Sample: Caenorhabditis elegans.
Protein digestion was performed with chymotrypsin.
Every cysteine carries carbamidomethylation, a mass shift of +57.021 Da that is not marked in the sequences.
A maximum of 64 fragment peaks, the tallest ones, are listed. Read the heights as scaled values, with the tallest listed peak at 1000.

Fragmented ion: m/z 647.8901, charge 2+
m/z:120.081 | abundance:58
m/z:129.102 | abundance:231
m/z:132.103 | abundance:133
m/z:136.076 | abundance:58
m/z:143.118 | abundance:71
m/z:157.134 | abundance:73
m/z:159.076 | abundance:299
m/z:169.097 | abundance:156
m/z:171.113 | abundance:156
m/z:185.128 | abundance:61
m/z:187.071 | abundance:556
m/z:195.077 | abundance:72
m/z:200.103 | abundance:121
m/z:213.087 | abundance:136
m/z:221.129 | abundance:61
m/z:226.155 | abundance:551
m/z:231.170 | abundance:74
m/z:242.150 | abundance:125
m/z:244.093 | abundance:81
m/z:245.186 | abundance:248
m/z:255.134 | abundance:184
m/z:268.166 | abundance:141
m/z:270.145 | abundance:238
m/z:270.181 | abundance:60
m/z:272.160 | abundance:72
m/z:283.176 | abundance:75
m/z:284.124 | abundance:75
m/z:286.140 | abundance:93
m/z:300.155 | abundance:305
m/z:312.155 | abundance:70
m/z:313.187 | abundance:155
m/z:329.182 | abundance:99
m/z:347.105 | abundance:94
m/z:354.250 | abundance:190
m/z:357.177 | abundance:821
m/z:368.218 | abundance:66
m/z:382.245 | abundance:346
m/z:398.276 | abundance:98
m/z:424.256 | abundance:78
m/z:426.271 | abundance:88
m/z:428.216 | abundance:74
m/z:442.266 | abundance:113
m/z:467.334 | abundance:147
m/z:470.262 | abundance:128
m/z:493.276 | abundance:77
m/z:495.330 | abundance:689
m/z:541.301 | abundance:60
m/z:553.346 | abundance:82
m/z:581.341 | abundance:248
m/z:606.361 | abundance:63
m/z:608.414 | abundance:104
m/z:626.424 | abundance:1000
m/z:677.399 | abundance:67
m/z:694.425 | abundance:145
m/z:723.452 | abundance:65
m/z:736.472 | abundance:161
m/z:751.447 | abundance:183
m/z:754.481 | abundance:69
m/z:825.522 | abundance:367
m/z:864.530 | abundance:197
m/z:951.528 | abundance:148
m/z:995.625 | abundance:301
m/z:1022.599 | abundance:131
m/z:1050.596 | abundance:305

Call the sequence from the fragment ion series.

The precursor m/z of 647.8901 at charge 2+ translates to a neutral mass of 1293.766 Da.

y ions, from the C-terminus, starting at water plus a proton (19.018):
y1 132.103: +113.085 = L/I
y2 245.186: +113.083 = L/I
y ion 626.424: +381.238 = a gap of unknown composition
y ion 754.481: +128.057 = Q
y ion 825.522: +71.041 = A
y ion 995.625: +170.103 = perhaps A + V, or G + L/I (order unknown)
MH+ - last y ion: 299.15 = perhaps L/I + W (order unknown)

b series from the N-terminal end, starting value H+ (1.007):
b ion 187.071: +186.064 = perhaps W, or A + D, or E + G (order unknown)
b ion 300.155: +113.084 = L/I
b ion 357.177: +57.022 = G
b ion 470.262: +113.085 = L/I
b ion 541.301: +71.039 = A
b ion 951.528: +410.227 = a gap of unknown composition
b ion 1050.596: +99.068 = V
Beyond the last b ion, up to the whole peptide (MH+, less water): 226.17 = tentatively L/I + L/I

The complement of y 626.424 lies 282.17 from b 951.528: a gap of unknown composition

From these steps alone: <gap 186.064>LGLAQ<gap 282.17>VLL. Leu and Ile weigh the same, so both are written L.

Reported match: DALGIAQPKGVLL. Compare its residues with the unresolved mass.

Gap 186.064 -> DA (186.064)
Gap 282.17 -> PKG (282.169)
Whole peptide: calculated 1293.766 Da, measured 1293.766.

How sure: 99%
Fragment annotation: y6 = 626.42 | b4 = 357.18 | internal-PKGVL = 495.33 | b2 = 187.07 | internal-PK = 226.16 | y8 = 825.52 | internal-PKGV = 382.25 | b11 = 1050.60 | b3 = 300.16 | y10 = 995.63 | a2 = 159.08 | y2 = 245.19 | internal-LG = 171.11 | internal-IAQ = 313.19 | b10 = 951.53 | y1 = 132.10 | a11 = 1022.60 | b5 = 470.26 | internal-ALG = 242.15 | internal-AQ = 200.10 | a5 = 442.27 | a4 = 329.18 | internal-KGVL = 398.28 | internal-PKG = 283.18 | internal-AL-CO = 157.13 | a3 = 272.16 | internal-LG-CO = 143.12 | y7 = 754.48 | internal-AL = 185.13 | b6 = 541.30 | internal-GVL = 270.18